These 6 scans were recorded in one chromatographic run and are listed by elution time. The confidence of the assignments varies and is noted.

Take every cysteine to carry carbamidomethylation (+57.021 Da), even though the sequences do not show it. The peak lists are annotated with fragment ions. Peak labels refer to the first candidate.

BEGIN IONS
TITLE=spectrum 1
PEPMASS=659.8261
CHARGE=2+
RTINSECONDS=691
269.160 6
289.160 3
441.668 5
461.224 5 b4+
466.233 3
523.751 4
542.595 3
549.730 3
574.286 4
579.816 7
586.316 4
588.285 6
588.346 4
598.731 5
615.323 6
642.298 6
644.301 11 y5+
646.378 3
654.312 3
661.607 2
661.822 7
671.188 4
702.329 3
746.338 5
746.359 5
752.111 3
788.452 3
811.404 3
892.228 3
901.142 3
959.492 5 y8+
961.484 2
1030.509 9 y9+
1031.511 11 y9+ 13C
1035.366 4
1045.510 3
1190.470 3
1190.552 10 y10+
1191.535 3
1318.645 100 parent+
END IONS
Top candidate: KCATITPDEQR 70%

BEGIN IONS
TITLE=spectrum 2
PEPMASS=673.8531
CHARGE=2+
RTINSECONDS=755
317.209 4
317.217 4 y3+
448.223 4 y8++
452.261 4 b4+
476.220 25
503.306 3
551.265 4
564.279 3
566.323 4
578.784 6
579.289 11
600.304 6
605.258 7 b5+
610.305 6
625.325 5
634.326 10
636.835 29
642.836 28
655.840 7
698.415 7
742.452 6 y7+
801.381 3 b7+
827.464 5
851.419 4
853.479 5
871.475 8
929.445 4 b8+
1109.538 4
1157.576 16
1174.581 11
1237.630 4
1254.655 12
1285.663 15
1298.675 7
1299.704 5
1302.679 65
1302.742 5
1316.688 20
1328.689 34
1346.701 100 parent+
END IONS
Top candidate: KSVHEPVQTGLK with an aluminium ion in place of three protons (+23.958 Da) (unlocalised) 40%

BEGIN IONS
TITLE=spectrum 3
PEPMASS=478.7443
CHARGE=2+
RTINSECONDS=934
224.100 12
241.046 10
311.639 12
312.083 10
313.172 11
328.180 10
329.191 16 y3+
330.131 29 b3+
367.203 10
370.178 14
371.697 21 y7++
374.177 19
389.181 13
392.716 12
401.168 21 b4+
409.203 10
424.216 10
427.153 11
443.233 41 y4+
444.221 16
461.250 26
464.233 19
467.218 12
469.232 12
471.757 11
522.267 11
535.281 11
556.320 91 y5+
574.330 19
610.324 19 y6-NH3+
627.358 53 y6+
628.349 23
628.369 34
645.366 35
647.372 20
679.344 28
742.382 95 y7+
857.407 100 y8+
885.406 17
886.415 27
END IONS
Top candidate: VDDALNAT[Dehydrated]R 85%
Mass error: +1.8 ppm
Share of listed intensity explained: 50%
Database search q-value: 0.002
Residues whose order the peaks leave open: A7-R9

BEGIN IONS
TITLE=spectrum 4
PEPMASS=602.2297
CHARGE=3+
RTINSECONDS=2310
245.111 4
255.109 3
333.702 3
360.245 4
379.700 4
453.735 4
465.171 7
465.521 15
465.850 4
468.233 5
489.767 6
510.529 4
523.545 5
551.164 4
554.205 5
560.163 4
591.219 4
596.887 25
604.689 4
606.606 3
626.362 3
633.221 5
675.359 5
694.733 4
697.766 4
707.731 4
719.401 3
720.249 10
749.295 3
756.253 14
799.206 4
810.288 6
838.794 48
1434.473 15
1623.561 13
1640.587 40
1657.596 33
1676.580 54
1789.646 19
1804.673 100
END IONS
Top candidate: none found

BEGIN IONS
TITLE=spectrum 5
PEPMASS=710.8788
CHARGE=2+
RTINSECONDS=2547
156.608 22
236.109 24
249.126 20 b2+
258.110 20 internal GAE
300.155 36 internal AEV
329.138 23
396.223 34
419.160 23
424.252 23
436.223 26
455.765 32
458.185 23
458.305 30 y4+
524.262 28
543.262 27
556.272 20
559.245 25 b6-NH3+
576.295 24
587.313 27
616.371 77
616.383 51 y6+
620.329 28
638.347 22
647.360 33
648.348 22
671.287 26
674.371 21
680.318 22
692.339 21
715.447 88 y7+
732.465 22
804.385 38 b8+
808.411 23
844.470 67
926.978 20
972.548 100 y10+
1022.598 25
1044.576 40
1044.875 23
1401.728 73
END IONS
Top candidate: FTQAGAEVSALLGR via the M+1 peak 30%; alternatively FTQ[Deamidated]AGAEVSALLGR 5%
The 1 Da shift has two readings: isotope or deamidation.

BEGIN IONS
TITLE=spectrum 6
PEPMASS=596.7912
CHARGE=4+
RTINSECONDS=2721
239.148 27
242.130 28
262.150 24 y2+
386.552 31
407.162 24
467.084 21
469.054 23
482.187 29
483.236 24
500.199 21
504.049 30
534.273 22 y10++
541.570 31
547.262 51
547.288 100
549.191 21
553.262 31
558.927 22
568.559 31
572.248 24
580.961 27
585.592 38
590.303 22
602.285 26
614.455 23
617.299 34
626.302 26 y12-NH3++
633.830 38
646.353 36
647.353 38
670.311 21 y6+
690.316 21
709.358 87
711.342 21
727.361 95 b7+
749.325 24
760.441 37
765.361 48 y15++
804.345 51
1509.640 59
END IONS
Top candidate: LNDPSSIQGGFNSGNLLVGDISR plus an aluminium ion in place of three protons (+23.958 Da), site not determined 40%

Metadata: In terms of species, the sample is from Caulobacter vibrioides NA1000. Sample conditions: strain: NA1000; medium: PYE. Protein digestion was performed with trypsin. Analysis was carried out on timsTOF Pro.